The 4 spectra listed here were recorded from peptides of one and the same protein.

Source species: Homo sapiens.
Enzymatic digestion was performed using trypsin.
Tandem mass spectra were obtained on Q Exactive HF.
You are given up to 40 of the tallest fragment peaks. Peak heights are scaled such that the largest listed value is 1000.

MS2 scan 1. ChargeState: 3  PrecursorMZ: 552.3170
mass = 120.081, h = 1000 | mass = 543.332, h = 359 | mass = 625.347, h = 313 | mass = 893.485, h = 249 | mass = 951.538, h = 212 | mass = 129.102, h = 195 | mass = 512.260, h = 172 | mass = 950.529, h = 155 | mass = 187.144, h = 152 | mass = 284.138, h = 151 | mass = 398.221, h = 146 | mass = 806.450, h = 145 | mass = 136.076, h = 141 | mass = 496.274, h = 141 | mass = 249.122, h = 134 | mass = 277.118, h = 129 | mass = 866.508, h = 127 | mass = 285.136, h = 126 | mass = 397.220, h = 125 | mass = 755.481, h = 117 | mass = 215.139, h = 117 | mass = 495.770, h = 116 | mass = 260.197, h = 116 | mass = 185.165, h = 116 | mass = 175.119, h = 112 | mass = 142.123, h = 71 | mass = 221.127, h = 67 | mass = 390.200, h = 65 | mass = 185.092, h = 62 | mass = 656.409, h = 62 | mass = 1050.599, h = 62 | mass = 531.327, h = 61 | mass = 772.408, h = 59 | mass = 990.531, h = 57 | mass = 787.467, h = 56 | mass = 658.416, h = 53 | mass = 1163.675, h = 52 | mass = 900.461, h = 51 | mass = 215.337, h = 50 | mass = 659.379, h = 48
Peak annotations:
  260.197 y2
  543.332 y4
  656.409 y5
  755.481 y6
  285.136 b2
  398.221 b3
  512.260 b4
  625.347 b5
  772.408 b6
  900.461 b7
  129.102 y1-H2O
  866.508 y7-NH3
  284.138 int PW
  397.220 int LPW
  120.081 Imm-F
Assignment: FHINLFQVLPWLK (99%)

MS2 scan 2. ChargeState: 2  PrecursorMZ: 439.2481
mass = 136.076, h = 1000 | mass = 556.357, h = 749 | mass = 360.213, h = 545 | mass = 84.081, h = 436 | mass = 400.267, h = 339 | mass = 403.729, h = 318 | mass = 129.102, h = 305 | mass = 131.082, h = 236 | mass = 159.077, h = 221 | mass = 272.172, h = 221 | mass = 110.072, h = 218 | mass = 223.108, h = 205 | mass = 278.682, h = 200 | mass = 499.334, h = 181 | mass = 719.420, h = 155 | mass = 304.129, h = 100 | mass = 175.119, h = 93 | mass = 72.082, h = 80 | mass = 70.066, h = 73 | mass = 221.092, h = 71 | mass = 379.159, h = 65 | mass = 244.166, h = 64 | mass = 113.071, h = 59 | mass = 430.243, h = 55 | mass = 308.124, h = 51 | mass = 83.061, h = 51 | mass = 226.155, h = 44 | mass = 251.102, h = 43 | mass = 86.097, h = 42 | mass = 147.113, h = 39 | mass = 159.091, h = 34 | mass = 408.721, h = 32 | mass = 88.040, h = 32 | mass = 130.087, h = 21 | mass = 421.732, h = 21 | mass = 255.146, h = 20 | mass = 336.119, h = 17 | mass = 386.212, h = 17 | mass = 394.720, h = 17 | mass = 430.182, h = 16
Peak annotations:
  175.119 y1
  272.172 y2
  400.267 y3
  499.334 y4
  556.357 y5
  278.682 y5^2
  719.420 y6
  360.213 y6^2
  403.729 y7^2
  159.077 b2
  379.159 b4
  255.146 y2-NH3
  394.720 y7-H2O^2
  304.129 b3-H2O
  131.082 a2
  430.243 prec-H2O^2
  221.092 int YG
  223.108 int SY-CO
  226.155 int KP
  251.102 int SY
  308.124 int SYG
  70.066 Imm-P
  72.082 Imm-V
  84.081 Imm-K-NH3
  136.076 Imm-Y
Assignment: ASYGVKPR (99%)

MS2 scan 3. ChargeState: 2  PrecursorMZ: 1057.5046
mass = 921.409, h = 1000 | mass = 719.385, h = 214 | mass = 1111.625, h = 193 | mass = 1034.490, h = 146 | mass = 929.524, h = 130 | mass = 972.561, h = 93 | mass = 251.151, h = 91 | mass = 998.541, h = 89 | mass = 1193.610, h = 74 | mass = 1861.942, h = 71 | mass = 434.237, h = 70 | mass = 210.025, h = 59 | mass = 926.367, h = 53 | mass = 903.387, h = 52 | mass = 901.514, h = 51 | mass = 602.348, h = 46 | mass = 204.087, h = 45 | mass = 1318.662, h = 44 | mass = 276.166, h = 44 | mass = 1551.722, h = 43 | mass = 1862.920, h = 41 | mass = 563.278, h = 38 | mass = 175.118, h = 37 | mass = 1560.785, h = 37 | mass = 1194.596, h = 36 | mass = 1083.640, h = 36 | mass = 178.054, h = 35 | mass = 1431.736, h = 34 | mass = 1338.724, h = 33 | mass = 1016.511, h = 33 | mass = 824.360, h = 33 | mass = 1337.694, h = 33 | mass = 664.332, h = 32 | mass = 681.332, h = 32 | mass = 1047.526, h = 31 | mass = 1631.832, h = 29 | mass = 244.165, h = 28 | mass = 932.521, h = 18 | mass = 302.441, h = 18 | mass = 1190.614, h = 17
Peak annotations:
  175.118 y1
  276.166 y2
  434.237 y4
  664.332 y6
  824.360 y7
  921.409 y8
  1034.490 y9
  563.278 b5
  719.385 b6
  929.524 b8
  1193.610 b10
  1551.722 b13
  903.387 y8-H2O
Assignment: YGQTIRPIC(triox)LPC(cam)TEGTTR (90%)

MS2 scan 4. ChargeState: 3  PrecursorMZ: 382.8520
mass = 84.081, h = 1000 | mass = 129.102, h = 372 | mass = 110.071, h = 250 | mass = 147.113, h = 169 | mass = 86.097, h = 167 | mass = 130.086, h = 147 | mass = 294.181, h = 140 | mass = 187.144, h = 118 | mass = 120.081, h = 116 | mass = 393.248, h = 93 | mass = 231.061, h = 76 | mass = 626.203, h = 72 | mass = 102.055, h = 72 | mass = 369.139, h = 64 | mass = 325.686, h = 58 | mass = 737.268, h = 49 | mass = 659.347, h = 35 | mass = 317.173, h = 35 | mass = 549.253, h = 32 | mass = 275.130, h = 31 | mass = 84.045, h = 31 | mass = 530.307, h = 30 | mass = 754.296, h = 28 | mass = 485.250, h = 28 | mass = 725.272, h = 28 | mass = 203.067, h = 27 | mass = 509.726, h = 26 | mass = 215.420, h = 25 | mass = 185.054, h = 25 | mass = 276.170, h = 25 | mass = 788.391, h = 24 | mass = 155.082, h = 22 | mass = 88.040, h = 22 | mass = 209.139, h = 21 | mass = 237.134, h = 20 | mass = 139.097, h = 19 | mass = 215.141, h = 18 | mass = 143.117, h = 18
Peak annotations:
  147.113 y1
  294.181 y2
  393.248 y3
  530.307 y4
  659.347 y5
  788.391 y6
  509.726 y8^2
  754.296 b6
  129.102 y1-H2O
  130.086 y1-NH3
  276.170 y2-H2O
  737.268 b6-NH3
  369.139 b6-NH3^2
  84.045 Imm-E-H2O
  84.081 Imm-K-NH3
  88.040 Imm-D
  102.055 Imm-E
  110.071 Imm-H
  120.081 Imm-F
Assignment: KDN(deam)EQ(deam)HVFK (95%)

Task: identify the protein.
Complement factor B (CFB, P00751).

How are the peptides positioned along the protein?
ASYGVKPR (301-308), KDNEQHVFK (446-454), YGQTIRPICLPCTEGTTR (588-605), FHINLFQVLPWLK (741-753).

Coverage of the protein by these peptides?
They cover 6% of the protein, 48 of its 764 residues.